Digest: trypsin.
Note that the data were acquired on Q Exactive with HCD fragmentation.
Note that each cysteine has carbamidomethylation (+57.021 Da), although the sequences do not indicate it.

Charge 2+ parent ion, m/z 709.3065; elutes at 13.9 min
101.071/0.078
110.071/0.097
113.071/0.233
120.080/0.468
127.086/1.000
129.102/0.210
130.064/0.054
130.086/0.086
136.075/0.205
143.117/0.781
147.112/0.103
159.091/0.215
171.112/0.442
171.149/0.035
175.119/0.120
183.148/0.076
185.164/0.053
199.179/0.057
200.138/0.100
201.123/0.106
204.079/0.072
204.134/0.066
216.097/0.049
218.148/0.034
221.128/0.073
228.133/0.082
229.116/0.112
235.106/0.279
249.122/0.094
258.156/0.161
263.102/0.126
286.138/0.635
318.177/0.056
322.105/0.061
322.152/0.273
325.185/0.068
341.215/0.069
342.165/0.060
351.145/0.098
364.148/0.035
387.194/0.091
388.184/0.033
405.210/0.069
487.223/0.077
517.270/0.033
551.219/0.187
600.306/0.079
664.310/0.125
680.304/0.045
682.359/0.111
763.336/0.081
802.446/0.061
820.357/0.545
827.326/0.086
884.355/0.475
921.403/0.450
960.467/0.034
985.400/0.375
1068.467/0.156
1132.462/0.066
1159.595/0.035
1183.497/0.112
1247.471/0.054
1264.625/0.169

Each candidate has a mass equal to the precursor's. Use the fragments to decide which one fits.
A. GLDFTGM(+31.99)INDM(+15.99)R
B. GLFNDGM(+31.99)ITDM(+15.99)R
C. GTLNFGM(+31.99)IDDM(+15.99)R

A.

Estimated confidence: 0.90
Peaks accounted for:
y1: 175.119
y2: 322.152
y4: 551.219
y5: 664.310
y6: 827.326
y7: 884.355
y8: 985.400
y9: 1132.462
b2: 171.112
b3: 286.138
y2-64: 258.156
y4-64: 487.223
y5-64: 600.306
y6-64: 763.336
y7-64: 820.357
y8-64: 921.403
y9-64: 1068.467
y10-64: 1183.497
a2: 143.117
internal TGM(+31.99): 322.105
internal DFT: 364.148
imm. F: 120.080